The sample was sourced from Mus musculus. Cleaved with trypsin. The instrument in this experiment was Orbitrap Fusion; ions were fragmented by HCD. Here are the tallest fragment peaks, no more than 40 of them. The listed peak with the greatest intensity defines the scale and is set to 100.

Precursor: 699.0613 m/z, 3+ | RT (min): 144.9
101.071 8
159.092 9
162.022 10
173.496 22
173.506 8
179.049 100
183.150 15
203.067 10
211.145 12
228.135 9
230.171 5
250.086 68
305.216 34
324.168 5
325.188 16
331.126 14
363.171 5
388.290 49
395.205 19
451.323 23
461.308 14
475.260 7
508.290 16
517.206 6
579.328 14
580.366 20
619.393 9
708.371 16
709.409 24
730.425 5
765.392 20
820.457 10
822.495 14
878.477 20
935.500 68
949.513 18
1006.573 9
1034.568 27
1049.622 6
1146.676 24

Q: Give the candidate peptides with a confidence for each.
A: SDQWK[TMTpro]PLNLEEK[TMTpro]
Confidence: confident, 99%

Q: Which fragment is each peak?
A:
101.071 → immonium Q
159.092 → immonium W
203.067 → b2
305.216 → cleaved tag
325.188 → int. PLN
331.126 → b3
451.323 → y1
475.260 → b5^2
517.206 → b4
580.366 → y2
709.409 → y3
822.495 → y4
949.513 → b5
1049.622 → y6
1146.676 → y7

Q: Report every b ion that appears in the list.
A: b2, b3, b4 and b5.

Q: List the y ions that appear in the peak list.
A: y1, y2, y3, y4, y6 and y7.

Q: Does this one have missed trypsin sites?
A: None present.

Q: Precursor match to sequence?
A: Calc. m/z 699.0608, error +0.7 ppm.